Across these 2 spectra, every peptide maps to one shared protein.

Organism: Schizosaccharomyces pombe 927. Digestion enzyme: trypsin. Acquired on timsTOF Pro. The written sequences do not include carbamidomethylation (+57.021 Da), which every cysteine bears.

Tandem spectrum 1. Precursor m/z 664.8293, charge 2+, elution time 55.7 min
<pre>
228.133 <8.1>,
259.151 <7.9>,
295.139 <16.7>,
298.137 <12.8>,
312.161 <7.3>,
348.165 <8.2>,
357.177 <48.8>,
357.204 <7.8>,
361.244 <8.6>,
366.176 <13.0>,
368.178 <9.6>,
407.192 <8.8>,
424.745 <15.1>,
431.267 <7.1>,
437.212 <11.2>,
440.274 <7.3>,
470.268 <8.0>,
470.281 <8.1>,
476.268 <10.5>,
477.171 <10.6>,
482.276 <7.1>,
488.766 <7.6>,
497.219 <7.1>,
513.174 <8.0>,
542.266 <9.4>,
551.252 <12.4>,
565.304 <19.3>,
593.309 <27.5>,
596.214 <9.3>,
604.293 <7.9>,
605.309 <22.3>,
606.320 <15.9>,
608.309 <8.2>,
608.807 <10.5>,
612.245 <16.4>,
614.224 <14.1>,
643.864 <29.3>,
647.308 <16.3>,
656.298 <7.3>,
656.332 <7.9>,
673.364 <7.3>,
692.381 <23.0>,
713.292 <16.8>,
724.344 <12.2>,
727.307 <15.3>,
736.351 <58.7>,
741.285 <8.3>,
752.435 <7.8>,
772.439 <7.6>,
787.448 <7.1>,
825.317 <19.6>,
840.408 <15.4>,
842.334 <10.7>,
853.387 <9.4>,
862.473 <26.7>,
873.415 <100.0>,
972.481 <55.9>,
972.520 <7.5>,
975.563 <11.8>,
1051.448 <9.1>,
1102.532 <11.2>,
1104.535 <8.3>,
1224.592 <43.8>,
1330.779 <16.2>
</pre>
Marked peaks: y3 361.24, y4 476.27, y5 605.31, y6 736.35, y7 873.42, y7²⁺ 437.21, y8 972.48, b2 228.13, b3 357.18, b5 593.31, b6 724.34, b7 853.39, y9-H2O²⁺ 542.27, b9-H2O 1051.45, int(EVH-H2O) 348.17, int(EVH) 366.18, int(VHM) 368.18, int(EVHM) 497.22, int(HMED) 513.17
Sequence: NLEVHMEDTLK
Probability: 99%

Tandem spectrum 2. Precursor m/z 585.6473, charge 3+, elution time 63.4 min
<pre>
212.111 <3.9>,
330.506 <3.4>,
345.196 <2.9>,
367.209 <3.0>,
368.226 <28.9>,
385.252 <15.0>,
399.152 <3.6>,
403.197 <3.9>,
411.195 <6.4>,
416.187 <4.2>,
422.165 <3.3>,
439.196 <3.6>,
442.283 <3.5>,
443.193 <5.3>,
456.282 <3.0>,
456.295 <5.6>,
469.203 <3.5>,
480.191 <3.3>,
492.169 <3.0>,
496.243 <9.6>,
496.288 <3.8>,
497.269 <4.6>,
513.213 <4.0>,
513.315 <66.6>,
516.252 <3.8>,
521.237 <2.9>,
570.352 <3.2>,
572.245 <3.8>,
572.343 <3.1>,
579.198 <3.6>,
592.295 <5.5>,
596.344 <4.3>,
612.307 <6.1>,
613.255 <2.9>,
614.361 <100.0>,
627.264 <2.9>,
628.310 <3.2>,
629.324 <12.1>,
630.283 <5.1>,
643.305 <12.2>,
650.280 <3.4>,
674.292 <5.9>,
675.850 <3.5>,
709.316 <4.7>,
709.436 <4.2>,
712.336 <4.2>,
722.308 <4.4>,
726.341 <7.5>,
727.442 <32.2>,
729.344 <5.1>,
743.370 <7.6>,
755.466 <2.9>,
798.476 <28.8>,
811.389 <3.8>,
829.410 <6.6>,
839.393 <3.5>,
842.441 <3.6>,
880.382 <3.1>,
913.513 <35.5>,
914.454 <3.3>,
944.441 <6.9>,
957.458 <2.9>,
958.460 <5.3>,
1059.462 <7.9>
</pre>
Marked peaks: y3 385.25, y4 456.30, y5 513.32, y6 614.36, y7 727.44, y8 798.48, y9 913.51, b6 629.32, b7 743.37, b8 842.44, b9 957.46, y3-NH3 368.23, y5-NH3 496.29, y6-H2O 596.34, y7-H2O 709.44, y13-H2O²⁺ 675.85, b5-H2O 497.27, b6-NH3 612.31, b7-NH3 726.34
Sequence: ITATQNNVDALTGAPIR
Probability: 99%

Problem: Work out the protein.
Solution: Protein lsd90 (lsd90, A9ZLL8).

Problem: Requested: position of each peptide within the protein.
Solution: ITATQNNVDALTGAPIR (138-154), NLEVHMEDTLK (358-368).

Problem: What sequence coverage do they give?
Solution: The sequence coverage is 28 of 757 residues, equal to 4%.